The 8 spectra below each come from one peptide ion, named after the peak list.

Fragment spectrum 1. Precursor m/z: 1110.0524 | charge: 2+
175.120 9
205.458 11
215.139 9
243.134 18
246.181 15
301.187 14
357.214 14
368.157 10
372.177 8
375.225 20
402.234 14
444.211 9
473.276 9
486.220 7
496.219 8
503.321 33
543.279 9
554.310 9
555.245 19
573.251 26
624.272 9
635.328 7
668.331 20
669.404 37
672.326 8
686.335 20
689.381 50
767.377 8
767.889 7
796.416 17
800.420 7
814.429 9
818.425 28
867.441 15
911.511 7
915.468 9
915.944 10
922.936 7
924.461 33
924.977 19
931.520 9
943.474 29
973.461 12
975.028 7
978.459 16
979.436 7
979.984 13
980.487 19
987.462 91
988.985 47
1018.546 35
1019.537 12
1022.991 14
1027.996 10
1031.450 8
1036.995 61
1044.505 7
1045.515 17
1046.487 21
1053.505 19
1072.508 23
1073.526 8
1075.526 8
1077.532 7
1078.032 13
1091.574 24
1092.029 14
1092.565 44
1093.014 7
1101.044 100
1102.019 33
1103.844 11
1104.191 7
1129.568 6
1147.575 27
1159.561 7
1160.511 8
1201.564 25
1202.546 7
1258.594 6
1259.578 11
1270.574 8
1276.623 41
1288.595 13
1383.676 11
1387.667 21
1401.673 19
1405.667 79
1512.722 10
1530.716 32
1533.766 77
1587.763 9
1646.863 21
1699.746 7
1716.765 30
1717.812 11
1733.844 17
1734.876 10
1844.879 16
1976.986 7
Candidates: {"IEENSLKEEESIEGEKEVK": "very high, 99%"}
PTMs: none; Chemical formula: C93H155N23O39; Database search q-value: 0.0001
Peak assignments: 215.139 is a2+, 243.134 is b2+, 246.181 is y2+, 357.214 is y3-H2O+, 372.177 is b3+, 375.225 is y3+, 444.211 is ENSL internal, 486.220 is b4+, 503.321 is y4+, 555.245 is b5-H2O+, 573.251 is b5+, 668.331 is b6-H2O+, 686.335 is b6+, 689.381 is y6+, 767.377 is y13++, 796.416 is b7-H2O+, 800.420 is y7-H2O+, 814.429 is b7+, 818.425 is y7+, 867.441 is y15++, 915.468 is y16-H2O++, 915.944 is y16-NH3++, 922.936 is b16++, 924.461 is y16++, 931.520 is y8+, 943.474 is b8+, 978.459 is b17-H2O++, 979.984 is y17-H2O++, 980.487 is y17-H2O++ iso1, 987.462 is b17++, 988.985 is y17++, 1018.546 is y9+, 1027.996 is b18-H2O++, 1036.995 is b18++, 1044.505 is y18-H2O++, 1053.505 is y18++, 1072.508 is b9+, 1101.044 is p-H2O++, 1129.568 is y10-H2O+, 1147.575 is y10+, 1201.564 is b10+, 1270.574 is b11-H2O+, 1276.623 is y11+, 1288.595 is b11+, 1383.676 is b12-H2O+, 1387.667 is y12-H2O+, 1401.673 is b12+, 1405.667 is y12+, 1512.722 is b13-H2O+, 1530.716 is b13+, 1533.766 is y13+, 1646.863 is y14+, 1699.746 is b15-NH3+, 1716.765 is b15+, 1844.879 is b16+, 1976.986 is y17+

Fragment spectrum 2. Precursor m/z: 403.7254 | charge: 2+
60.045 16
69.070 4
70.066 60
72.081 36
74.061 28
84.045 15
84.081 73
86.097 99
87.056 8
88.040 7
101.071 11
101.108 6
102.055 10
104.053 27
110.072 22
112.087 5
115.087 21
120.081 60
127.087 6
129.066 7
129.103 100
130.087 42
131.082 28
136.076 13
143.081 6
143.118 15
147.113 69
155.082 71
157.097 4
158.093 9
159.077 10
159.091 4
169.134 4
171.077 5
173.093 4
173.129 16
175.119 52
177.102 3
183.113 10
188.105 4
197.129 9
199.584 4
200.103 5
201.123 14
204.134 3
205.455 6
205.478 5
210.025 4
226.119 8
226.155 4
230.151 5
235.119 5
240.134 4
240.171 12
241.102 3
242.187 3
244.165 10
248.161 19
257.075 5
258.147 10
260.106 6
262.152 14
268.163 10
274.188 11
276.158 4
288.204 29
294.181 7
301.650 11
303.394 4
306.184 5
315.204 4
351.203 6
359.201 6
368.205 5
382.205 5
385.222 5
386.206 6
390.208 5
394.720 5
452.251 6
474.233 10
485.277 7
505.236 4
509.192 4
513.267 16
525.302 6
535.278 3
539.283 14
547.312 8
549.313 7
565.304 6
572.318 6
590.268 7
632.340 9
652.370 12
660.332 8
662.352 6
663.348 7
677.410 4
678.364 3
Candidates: {"EKPTFGK": "very high, 98%"}
PTMs: none; Chemical formula: C37H59N9O11; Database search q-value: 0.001
Peak assignments: 70.066 is imm(P), 74.061 is imm(T), 84.045 is imm(E-H2O), 84.081 is imm(K-NH3), 101.108 is imm(K), 102.055 is a1+, 120.081 is imm(F), 129.103 is y1-H2O+, 130.087 is y1-NH3+, 147.113 is y1+, 204.134 is y2+, 230.151 is a2+, 240.134 is b2-H2O+, 258.147 is b2+, 351.203 is y3+, 394.720 is p-H2O++, 452.251 is y4+, 549.313 is y5+, 632.340 is a6+, 660.332 is b6+, 677.410 is y6+

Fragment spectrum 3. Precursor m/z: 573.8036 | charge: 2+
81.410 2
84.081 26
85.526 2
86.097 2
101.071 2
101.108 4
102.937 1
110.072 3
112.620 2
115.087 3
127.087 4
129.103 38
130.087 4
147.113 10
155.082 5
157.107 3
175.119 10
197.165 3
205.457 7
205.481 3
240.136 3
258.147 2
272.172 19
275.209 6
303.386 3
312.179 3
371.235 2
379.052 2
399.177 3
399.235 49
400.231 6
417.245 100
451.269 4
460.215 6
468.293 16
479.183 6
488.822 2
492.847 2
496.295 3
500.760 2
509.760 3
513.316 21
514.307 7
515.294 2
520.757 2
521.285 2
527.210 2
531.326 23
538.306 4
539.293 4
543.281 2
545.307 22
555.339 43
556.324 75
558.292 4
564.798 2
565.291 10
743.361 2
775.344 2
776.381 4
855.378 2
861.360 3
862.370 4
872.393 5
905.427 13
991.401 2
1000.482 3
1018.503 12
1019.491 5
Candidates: {"KLEENEEKK": "high, 90%"}
PTMs: none; Chemical formula: C48H83N13O19; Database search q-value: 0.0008
Peak assignments: 84.081 is imm(K-NH3), 86.097 is imm(L/I), 101.108 is a1+, 129.103 is y1-H2O+, 130.087 is y1-NH3+, 147.113 is y1+, 258.147 is y4-H2O++, 275.209 is y2+, 371.235 is b3+, 500.760 is b8++, 509.760 is y8++, 564.798 is p-H2O++, 565.291 is p-NH3++, 743.361 is b6+, 776.381 is y6+, 855.378 is b7-NH3+, 872.393 is b7+, 905.427 is y7+, 1000.482 is b8+, 1018.503 is y8+

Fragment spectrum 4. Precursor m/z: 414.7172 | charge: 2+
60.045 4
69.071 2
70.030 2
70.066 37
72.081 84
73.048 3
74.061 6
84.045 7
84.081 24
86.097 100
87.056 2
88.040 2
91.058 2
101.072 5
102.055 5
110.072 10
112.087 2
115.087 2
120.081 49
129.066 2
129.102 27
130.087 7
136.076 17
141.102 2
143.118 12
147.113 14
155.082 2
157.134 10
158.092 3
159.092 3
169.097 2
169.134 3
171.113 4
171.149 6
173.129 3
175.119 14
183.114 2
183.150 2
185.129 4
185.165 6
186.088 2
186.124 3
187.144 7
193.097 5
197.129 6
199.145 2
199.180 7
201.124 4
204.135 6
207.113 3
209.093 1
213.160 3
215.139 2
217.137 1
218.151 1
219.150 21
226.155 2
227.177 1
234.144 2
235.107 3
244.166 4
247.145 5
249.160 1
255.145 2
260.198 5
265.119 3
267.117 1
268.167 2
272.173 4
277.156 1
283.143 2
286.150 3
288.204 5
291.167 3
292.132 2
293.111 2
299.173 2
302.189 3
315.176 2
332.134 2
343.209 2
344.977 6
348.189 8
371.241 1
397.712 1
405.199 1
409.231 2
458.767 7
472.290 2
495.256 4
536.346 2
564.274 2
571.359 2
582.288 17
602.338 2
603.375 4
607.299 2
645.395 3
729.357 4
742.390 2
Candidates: {"VFSFGSGK": "very high, 99%"}
PTMs: none; Chemical formula: C39H57N9O11; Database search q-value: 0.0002
Peak assignments: 60.045 is imm(S), 72.081 is imm(V), 84.081 is imm(K-NH3), 120.081 is imm(F), 129.102 is y1-H2O+, 130.087 is y1-NH3+, 147.113 is y1+, 186.124 is y2-H2O+, 204.135 is y2+, 219.150 is a2+, 247.145 is b2+, 291.167 is y3+, 348.189 is y4+, 495.256 is y5+, 564.274 is y6-H2O+, 582.288 is y6+, 729.357 is y7+

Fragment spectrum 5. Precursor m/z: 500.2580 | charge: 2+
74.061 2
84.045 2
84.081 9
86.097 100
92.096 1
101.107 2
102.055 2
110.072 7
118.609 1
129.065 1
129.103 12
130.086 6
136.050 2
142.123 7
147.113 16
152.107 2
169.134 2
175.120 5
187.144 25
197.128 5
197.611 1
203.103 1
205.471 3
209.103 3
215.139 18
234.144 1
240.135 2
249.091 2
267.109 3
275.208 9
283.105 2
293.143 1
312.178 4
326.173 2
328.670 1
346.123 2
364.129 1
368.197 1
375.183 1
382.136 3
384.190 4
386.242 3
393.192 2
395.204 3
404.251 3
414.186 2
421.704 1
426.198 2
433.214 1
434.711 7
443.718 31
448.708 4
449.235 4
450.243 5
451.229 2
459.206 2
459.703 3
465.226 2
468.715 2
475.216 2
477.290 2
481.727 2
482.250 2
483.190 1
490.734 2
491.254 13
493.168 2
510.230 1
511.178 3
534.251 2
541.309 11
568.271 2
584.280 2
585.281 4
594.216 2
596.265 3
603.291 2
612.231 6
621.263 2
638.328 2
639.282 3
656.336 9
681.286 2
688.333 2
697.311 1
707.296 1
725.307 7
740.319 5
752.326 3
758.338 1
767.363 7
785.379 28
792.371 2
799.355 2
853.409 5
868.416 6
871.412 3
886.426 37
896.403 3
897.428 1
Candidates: {"ITEDHEKK": "very high, 99%"}
PTMs: none; Chemical formula: C42H70N12O16; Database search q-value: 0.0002
Peak assignments: 74.061 is imm(T), 84.045 is imm(E-H2O), 84.081 is imm(K-NH3), 86.097 is imm(L/I), 101.107 is imm(K), 102.055 is imm(E), 110.072 is imm(H), 129.103 is y1-H2O+, 130.086 is y1-NH3+, 147.113 is y1+, 187.144 is a2+, 197.128 is b2-H2O+, 215.139 is b2+, 267.109 is HE internal, 275.208 is y2+, 326.173 is b3-H2O+, 328.670 is y5++, 346.123 is TED internal, 382.136 is EDH internal, 384.190 is y6-H2O++, 386.242 is y3-H2O+, 393.192 is y6++, 395.204 is HEK internal, 404.251 is y3+, 434.711 is y7-H2O++, 443.718 is y7++, 459.206 is b4+, 491.254 is p-H2O++, 510.230 is DHEK internal, 511.178 is EDHE internal, 541.309 is y4+, 568.271 is a5+, 596.265 is b5+, 638.328 is y5-H2O+, 656.336 is y5+, 697.311 is a6+, 707.296 is b6-H2O+, 725.307 is b6+, 767.363 is y6-H2O+, 785.379 is y6+, 853.409 is b7+, 868.416 is y7-H2O+, 886.426 is y7+

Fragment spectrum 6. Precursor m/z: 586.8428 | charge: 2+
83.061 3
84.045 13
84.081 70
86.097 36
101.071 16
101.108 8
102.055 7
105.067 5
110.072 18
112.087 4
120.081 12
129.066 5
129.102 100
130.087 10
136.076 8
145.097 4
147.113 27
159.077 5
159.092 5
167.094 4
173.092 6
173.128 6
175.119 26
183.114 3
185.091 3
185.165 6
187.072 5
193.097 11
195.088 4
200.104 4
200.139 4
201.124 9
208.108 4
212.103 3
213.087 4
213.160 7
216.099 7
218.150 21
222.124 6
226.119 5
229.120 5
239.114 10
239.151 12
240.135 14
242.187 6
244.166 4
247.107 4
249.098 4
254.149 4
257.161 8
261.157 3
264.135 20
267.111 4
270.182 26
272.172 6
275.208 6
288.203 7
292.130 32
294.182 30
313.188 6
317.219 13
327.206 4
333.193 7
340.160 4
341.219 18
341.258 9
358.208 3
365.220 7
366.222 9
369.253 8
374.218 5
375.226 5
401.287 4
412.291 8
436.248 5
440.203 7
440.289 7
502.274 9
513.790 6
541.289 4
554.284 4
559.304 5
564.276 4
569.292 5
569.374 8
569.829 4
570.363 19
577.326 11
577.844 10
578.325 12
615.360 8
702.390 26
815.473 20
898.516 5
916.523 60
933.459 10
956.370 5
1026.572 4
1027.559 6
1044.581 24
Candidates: {"KQTLSLQAQR": "very high, 99%"}
PTMs: none; Chemical formula: C49H89N17O16; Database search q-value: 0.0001
Peak assignments: 84.045 is imm(Q-NH3), 84.081 is imm(K-NH3), 86.097 is imm(L/I), 101.071 is imm(Q), 101.108 is a1+, 112.087 is imm(R-NH3), 175.119 is y1+, 239.151 is b2-H2O+, 240.135 is b2-NH3+, 257.161 is b2+, 313.188 is LQA internal, 327.206 is b6-H2O++, 358.208 is b3+, 374.218 is y3+, 502.274 is y4+, 513.790 is y9-H2O++, 578.325 is p-NH3++, 615.360 is y5+, 702.390 is y6+, 815.473 is y7+, 898.516 is y8-H2O+, 916.523 is y8+, 1026.572 is y9-H2O+, 1027.559 is y9-NH3+, 1044.581 is y9+

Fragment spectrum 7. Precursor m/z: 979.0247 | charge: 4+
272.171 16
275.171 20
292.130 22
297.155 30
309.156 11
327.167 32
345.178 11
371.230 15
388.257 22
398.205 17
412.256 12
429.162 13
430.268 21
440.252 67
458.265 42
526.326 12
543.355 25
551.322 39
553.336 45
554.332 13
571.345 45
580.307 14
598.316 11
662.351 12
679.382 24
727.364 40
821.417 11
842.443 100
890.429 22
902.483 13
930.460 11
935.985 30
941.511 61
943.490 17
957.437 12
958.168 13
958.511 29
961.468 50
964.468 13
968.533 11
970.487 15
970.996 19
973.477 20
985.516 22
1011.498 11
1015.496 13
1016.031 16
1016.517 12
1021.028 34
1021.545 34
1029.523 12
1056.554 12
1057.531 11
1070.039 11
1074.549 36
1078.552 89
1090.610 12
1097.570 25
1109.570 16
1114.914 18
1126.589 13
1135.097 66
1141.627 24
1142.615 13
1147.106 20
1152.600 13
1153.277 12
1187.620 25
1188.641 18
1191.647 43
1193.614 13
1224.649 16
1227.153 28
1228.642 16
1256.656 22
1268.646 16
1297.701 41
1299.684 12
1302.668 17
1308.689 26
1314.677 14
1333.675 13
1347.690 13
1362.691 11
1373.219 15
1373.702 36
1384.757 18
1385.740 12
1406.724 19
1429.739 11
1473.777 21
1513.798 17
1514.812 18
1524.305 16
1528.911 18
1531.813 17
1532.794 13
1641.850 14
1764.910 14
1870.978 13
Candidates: {"SLSGLLPAQTSLEYALLDAVTQQEKDSLVYQYLQK": "very high, 99%"}
PTMs: none; Chemical formula: C176H282N42O58; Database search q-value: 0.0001
Peak assignments: 275.171 is y2+, 292.130 is YQ internal, 297.155 is PAQ internal, 327.167 is b4-H2O+, 345.178 is b4+, 371.230 is y3-NH3+, 388.257 is y3+, 398.205 is PAQT internal, 430.268 is a5+, 440.252 is b5-H2O+, 458.265 is b5+, 543.355 is a6+, 551.322 is y4+, 553.336 is b6-H2O+, 571.345 is b6+, 662.351 is y5-NH3+, 679.382 is y5+, 821.417 is y13++, 842.443 is y6+, 935.985 is y15++, 941.511 is y7+, 968.533 is b10+, 985.516 is y16++, 1021.028 is y17++, 1070.039 is y18-NH3++, 1078.552 is y18++, 1114.914 is y29+++, 1126.589 is y19-NH3++, 1135.097 is y19++, 1141.627 is y9+, 1152.600 is y30+++, 1191.647 is y20++, 1227.153 is y21++, 1256.656 is y10+, 1297.701 is b13+, 1299.684 is y22-H2O++, 1308.689 is y22++, 1373.219 is y23++, 1384.757 is y11+, 1429.739 is y24++, 1513.798 is y12+, 1514.812 is y12+ iso1, 1531.813 is b15+, 1641.850 is y13+, 1870.978 is y15+

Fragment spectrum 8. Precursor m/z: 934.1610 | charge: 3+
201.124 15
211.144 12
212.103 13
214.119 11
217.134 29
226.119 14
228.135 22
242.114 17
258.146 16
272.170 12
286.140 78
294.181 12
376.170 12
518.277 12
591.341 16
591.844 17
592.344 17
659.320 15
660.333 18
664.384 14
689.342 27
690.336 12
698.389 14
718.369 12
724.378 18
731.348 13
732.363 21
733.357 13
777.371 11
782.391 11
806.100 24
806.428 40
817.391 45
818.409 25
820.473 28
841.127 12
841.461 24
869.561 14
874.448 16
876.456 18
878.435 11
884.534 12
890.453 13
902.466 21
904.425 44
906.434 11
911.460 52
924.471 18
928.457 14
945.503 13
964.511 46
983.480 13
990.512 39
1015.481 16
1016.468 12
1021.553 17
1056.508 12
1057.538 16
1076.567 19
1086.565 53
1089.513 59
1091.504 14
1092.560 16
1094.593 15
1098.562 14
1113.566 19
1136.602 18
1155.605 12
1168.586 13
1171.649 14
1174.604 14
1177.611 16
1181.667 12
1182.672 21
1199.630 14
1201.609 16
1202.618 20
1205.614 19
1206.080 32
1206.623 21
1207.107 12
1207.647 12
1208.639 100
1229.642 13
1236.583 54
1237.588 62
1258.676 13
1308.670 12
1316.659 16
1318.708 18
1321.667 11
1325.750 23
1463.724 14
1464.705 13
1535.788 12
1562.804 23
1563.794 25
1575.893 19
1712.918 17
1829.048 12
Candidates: {"DGLVPMFINTHSGLFTHLGVFTLGAR": "high, 90%"}
PTMs: none; Chemical formula: C129H198N34O34S; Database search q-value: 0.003
Peak assignments: 258.146 is a3+, 286.140 is b3+, 664.384 is y6+, 733.357 is b14-NH3++, 820.473 is y8+, 964.511 is y18++, 1094.593 is y20++, 1171.649 is y11+, 1199.630 is y22-H2O++, 1208.639 is y22++, 1318.708 is y12+, 1464.705 is b14-H2O+, 1575.893 is y15+, 1712.918 is y16+

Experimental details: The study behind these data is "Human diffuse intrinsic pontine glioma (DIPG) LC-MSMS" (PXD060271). Biological source: Homo sapiens. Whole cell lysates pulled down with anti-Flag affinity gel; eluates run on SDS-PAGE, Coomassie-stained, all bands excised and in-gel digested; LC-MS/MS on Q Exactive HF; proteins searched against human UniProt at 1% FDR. The protein sample was treated with trypsin for digestion. Instrument: Q Exactive HF, HCD.